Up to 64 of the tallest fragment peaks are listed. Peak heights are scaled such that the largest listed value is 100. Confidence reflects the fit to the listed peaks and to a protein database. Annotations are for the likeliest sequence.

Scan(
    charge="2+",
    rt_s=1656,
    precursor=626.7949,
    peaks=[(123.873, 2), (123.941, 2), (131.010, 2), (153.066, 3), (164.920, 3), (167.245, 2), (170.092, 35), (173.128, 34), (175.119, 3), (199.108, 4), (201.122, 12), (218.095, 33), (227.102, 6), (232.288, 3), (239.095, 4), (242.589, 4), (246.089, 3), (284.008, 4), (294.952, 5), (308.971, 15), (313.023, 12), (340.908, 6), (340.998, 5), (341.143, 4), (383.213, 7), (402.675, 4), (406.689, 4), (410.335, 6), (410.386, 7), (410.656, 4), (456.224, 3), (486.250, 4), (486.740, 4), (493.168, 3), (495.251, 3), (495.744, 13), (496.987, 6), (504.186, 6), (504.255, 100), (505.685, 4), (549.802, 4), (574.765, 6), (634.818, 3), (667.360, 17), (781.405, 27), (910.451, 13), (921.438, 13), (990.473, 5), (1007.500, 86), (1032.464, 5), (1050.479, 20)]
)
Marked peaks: 175.119 (y1+ +R), 383.213 (y3+ +HA), 667.360 (y6+ +NGL), 781.405 (y7+ +N), 910.451 (y8+ +E), 1007.500 (y9+ +P), 504.255 (y9++), 246.089 (b2+ +NM), 990.473 (y9-NH3+), 495.251 (y9-H2O++), 495.744 (y9-NH3++), 218.095 (a2+), 199.108 (PE-CO internal), 227.102 (PE internal), 341.143 (PEN internal)
Likeliest peptide: NMPENNGLHAR [0.99]
Molecular formula: C50H81N19O17S

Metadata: Source organism: Homo sapiens. Fragmentation used: HCD.